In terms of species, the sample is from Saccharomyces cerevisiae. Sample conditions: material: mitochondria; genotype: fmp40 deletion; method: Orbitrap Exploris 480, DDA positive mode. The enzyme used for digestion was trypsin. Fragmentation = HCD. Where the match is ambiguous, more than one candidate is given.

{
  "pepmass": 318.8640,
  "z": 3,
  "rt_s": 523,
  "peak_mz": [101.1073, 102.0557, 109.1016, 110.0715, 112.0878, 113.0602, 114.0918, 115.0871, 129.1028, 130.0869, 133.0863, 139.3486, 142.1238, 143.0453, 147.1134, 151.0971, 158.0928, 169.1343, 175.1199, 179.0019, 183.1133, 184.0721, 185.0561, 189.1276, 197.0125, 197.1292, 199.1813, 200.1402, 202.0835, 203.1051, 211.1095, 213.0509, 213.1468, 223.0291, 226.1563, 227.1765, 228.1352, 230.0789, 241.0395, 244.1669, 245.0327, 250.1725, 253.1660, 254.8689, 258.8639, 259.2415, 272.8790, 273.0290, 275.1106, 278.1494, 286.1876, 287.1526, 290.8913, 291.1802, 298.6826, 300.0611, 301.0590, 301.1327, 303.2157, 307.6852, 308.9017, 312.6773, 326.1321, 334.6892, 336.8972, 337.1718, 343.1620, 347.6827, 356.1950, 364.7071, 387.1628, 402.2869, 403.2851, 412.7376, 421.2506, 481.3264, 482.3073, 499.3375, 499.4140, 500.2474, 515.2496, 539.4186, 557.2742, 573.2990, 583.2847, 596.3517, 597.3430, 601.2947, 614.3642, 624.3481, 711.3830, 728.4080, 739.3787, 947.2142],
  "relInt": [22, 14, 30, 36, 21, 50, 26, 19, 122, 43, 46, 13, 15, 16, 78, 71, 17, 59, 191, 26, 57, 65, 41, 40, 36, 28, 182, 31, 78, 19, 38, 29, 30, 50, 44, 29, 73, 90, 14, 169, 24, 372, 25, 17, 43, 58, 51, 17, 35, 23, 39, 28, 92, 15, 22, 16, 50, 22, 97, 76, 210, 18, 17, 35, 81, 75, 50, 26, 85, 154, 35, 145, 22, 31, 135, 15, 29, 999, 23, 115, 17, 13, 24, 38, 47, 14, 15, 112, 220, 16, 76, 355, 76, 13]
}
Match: IINDPVKR (high, 99%)
PTMs: none
Share of listed intensity explained: 58%
Bonds covered: 7 of 7
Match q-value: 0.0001
Source protein: Ribosome assembly protein RSM22, mitochondrial (RSM22, P36056)
Protein positions: 497-504
Species: Saccharomyces cerevisiae
Ion assignments: Imm-K = 101.11; Imm-R-NH3 = 112.09; y1-NH3 = 158.09; int(PV-CO) = 169.13; y1 = 175.12; int(PV) = 197.13; a2 = 199.18; int(IN-CO) = 200.14; int(ND-CO) = 202.08; b2 = 227.18; int(IN) = 228.14; int(ND) = 230.08; y4^2 = 250.17; y2-NH3 = 286.19; y5-H2O^2 = 298.68; y2 = 303.22; y5^2 = 307.69; int(IND) = 343.16; y6-NH3^2 = 356.20; y6^2 = 364.71; y3 = 402.29; y7-NH3^2 = 412.74; y7^2 = 421.25; y4-H2O = 481.33; y4-NH3 = 482.31; y4 = 499.34; y5-H2O = 596.35; y5-NH3 = 597.34; y5 = 614.36; y6-NH3 = 711.38; y6 = 728.41